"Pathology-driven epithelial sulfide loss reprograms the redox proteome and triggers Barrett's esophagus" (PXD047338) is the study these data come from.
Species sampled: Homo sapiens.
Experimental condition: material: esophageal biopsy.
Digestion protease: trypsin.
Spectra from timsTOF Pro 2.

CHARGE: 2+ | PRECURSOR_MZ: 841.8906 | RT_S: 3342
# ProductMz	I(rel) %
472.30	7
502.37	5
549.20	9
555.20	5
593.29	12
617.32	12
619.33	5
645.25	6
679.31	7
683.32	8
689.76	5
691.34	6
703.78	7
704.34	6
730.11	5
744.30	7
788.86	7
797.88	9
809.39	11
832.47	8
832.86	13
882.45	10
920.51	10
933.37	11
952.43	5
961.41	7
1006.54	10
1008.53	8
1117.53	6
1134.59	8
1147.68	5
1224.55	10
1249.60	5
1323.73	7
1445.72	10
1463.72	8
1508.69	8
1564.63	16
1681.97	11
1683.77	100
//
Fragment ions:
y8 1006.54
y10 +GA 1134.59
y11 +D 1249.60
b5 549.20
b14 1508.69
y14-NH3++ 797.88
Shortlist: {"AM[+15.9949]SQDGASQFQEVIR": 0.90}
Monoisotopic mass: 1681.7730 Da; Error: -3.8 ppm; Cleavages seen: 4 of 14; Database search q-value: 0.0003; Protein match: UTP--glucose-1-phosphate uridylyltransferase (UGP2, Q16851); Residues: 11-25; Organism: Homo sapiens; Precursor neutral mass: 1681.767 Da; Order not fixed by the main ion series: A1-Q4, G6-A7, S8-I14